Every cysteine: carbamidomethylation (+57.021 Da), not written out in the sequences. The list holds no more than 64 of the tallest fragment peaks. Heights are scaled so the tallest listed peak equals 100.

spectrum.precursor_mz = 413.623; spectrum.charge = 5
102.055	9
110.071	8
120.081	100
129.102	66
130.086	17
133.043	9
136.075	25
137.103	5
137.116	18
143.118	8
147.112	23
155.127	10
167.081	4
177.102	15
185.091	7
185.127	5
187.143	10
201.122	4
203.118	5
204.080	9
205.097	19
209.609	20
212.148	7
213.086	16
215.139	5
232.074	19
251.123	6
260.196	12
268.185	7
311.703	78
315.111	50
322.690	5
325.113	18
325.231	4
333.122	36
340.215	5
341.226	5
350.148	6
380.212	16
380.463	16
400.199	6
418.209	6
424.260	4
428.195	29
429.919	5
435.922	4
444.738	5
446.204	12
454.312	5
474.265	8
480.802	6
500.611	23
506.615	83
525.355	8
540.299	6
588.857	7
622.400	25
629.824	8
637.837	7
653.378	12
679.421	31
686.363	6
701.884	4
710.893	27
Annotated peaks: 147.112 is y1 | 260.196 is y2 | 268.185 is y4++ | 588.857 is y9++ | 653.378 is y10++ | 435.922 is y10+++ | 710.893 is y11++ | 474.265 is y11+++ | 506.615 is y12+++ | 540.299 is y13+++ | 232.074 is b2 | 333.122 is b3 | 446.204 is b4 | 129.102 is y1-H2O | 130.086 is y1-NH3 | 701.884 is y11-H2O++ | 315.111 is b3-H2O | 428.195 is b4-H2O | 133.043 is a1 | 204.080 is a2 | 418.209 is a4 | 185.091 is int(PD-CO) | 187.143 is int(TI-CO) | 213.086 is int(PD) | 215.139 is int(TI) | 102.055 is Imm-E | 120.081 is Imm-F
Candidate peptides:
1. CATITPDEKRVEEFKLK	99%
PTMs: only the fixed ones
Chemical formula: C90H150N24O29S
Share of listed intensity explained: 57%
Backbone bonds with an ion: 10 of 16
Protein match: Isocitrate dehydrogenase [NADP] cytoplasmic (IDH1, O75874)
Protein's organism: Homo sapiens
Measured neutral mass: 2063.079 Da

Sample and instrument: Derived from Homo sapiens. For digestion, trypsin was used. Tandem mass spectra were obtained by HCD.